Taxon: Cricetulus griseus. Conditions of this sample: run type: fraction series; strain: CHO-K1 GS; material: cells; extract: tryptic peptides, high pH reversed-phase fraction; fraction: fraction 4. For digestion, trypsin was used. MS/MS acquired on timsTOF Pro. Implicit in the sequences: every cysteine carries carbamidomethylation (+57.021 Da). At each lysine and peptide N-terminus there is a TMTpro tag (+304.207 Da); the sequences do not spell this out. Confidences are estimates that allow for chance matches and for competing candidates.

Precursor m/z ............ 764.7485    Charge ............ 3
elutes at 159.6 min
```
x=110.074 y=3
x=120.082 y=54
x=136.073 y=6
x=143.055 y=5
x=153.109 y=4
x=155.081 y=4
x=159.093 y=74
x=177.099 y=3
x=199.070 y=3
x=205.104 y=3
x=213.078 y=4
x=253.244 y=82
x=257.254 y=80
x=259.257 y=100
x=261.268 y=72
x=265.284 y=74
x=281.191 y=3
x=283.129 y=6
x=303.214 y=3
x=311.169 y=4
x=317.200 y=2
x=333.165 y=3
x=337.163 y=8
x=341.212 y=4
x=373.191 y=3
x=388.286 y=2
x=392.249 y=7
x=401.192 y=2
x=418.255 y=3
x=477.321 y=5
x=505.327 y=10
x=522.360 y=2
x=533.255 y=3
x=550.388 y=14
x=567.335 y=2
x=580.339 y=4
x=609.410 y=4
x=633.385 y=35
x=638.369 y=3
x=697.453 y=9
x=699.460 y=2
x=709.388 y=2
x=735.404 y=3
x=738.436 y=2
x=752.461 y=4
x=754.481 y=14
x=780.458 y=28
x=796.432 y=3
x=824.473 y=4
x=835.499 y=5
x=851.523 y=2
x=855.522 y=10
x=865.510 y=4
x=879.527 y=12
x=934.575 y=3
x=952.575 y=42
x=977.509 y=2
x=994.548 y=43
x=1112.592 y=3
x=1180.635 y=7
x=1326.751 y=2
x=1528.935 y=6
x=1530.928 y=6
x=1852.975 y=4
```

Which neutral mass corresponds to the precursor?
That works out to 2291.224 Da: (m/z − 1.00728) × 3.

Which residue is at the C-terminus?
Valine, written V.

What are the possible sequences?
* SIQFVDWCPTGFKV: 99%

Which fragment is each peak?
- immonium W, 159.093
- immonium F, 120.082
- b_6, 994.548
- y_6, 952.575
- b_3, 633.385
- b_4, 780.458
- y_2, 550.388
- y_4, 754.481
- b_5, 879.527
- b_2, 505.327
- y_5, 855.522
- y_3, 697.453
- b_1, 392.249
- b_7, 1180.635
- internal-PTGFK, 835.499
- a_4, 752.461
- y_6-H2O, 934.575
- y_7, 1112.592
- b_6-NH3, 977.509
- a_5, 851.523